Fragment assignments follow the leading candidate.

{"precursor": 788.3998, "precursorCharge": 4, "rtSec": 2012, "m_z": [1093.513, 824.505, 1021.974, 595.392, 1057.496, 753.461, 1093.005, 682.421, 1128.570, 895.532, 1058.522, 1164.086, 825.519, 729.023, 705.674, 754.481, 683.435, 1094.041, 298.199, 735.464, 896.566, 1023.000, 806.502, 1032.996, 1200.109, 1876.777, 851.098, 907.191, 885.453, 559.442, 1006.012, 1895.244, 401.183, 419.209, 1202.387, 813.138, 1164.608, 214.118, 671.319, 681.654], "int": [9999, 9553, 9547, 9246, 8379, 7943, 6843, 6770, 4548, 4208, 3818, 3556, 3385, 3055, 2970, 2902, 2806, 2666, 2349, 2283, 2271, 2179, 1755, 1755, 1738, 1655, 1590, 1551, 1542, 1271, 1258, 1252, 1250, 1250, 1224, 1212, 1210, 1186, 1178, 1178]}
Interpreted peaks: y5 = 595.392; y5(2+) = 298.199; y6 = 682.421; y7 = 753.461; y8 = 824.505; y9 = 895.532; y24(2+) = 1128.570; y25(2+) = 1164.086; b21(2+) = 1021.974; b21(3+) = 681.654; b22(2+) = 1057.496; b23(2+) = 1093.005; b23(3+) = 729.023; y7-H2O = 735.464; y8-H2O = 806.502; internal AAA = 214.118; b23(2+)+i = 1093.513
Assignment: SSPPPKTEAASDPQHPAASEGAAAAAASPPLLR (very likely, 90%)
Modifications: none; Precursor mass error: -1.3 ppm; Explained intensity: 68%; Bond coverage: 10 of 32; Source protein: Synaptic vesicle membrane protein VAT-1 homolog (VAT1, Q99536); Location: 17-49; Organism: Homo sapiens; Order not shown by the fragments: S1-E8, A10-G21, P29-R33

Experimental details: The sample is from Homo sapiens. Fragmentation technique: HCD.